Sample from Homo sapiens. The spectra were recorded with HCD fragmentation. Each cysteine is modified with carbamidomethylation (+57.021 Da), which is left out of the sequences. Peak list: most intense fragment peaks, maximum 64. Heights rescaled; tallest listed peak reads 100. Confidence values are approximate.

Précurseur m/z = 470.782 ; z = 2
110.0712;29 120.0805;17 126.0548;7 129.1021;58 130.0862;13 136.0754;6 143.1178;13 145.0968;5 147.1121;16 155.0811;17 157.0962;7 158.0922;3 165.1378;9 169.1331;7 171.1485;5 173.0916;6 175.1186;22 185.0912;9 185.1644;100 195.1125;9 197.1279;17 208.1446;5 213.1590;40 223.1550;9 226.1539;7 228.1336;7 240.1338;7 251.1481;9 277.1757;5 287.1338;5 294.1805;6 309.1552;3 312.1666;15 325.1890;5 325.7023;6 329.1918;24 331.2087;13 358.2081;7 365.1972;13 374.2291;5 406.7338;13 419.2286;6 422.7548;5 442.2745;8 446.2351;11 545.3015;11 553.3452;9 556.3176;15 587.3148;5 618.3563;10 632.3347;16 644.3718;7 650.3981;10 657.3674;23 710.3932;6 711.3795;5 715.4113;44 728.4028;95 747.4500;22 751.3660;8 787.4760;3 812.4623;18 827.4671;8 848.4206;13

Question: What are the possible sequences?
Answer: LVATNLPGR
Probability: 99%

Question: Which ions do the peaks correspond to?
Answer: a2 185.1644; y7 728.4028; b2 213.1590; y3 329.1918; y6 657.3674; y1 175.1186; y3-NH3 312.1666; y5 556.3176; y8 827.4671; y4 442.2745; y7-H2O 710.3932; y7-NH3 711.3795; internal-ATN 287.1338; y1-NH3 158.0922